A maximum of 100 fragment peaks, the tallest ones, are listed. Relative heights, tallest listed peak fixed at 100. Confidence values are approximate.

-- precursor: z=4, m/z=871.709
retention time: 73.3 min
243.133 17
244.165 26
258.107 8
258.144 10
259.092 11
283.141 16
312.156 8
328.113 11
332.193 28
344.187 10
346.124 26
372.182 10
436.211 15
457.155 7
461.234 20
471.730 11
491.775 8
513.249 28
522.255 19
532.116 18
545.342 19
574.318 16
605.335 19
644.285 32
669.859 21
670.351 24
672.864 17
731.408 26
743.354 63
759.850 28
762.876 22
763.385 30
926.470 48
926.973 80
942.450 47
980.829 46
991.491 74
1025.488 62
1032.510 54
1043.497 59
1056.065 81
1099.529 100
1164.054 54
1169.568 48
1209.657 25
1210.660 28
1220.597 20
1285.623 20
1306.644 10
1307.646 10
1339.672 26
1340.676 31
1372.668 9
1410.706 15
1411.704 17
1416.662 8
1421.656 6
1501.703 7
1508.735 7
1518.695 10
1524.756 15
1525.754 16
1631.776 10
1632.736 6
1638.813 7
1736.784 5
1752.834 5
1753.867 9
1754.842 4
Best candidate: GLREQLREVQEQATTLGTERNTLEGELASVR (prob. 60%)
What each peak is:
y3-NH3: 344.187
b8²⁺: 491.775
y5: 545.342
b10²⁺: 605.335
b11²⁺: 669.859
y12²⁺: 672.864
y7: 731.408
b10: 1209.657
b10 isotope: 1210.660
y24-NH3²⁺: 1307.646
Probable co-eluting peptide: KEEQEVQATLESEEVDLNAGLHGNWTLENAK/4 at m/z 871.17, with b2 258.144, y3 332.193, y4 461.234, y5 574.318, b5 644.285, b6 743.354, b8 942.450, y9 1032.510, b9 1043.497, y10 1169.568, b11 1285.623, y12 1339.672, y13 1410.706, b13 1501.703, y14 1524.756

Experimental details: Organism of origin: Mus musculus. Sample conditions: material: nuclear extract; extract: GFP-trap immunoprecipitate. The digestion used trypsin. The instrument was Q Exactive HF-X, and the fragmentation method was HCD.